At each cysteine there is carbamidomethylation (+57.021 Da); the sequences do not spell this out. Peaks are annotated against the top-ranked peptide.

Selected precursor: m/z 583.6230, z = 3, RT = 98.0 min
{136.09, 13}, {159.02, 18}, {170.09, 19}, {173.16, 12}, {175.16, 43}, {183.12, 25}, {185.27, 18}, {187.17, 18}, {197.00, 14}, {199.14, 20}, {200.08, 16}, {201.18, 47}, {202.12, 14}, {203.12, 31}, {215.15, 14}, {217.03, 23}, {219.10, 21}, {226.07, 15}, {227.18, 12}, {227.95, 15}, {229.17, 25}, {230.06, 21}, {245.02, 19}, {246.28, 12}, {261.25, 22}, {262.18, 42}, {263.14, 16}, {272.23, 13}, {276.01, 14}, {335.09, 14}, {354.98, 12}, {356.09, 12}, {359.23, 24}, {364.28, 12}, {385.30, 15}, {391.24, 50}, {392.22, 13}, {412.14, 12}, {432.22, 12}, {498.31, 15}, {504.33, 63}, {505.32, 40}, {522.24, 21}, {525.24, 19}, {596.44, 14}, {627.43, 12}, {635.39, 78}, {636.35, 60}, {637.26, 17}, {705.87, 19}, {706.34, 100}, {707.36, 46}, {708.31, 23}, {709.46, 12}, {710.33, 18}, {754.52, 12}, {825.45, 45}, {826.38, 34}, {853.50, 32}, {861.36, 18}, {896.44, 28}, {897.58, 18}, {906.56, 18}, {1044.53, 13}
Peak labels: 175.16 y1, 262.18 y2, 391.24 y3, 504.33 y4, 635.39 y5, 706.34 y6, 853.50 y7, 525.24 b5, 596.44 b6, 710.33 b7, 896.44 b9, 522.24 b10++, 825.45 b8 or y15++, 392.22 y3 isotope, 707.36 y6 isotope, 897.58 b9 isotope
Plausible peptides:
* VPLSQANDAFAMIESR, probability 98%
Formula: C75H121N21O25S; Monoisotopic mass: 1747.8563 Da; Share of listed intensity explained: 41%; Bond coverage: 10 of 15; Protein match: Enoyl reductase (ER) domain-containing protein (AB1Y20_000384, A0AB34K8X8); Residues: 325-340; Species: Prymnesium parvum; Measured neutral mass: 1747.847 Da

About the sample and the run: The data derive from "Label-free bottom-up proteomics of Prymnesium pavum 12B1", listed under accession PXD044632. Organism: Prymnesium parvum. Recorded for this sample: strain: 12B1; material: lyophilized cell pellet; extract: tryptic peptides (urea/SDS lysate). Digestion was done with trypsin. Acquired on Orbitrap Fusion with HCD. Low-resolution MS/MS; allow 0.5 m/z on fragment masses.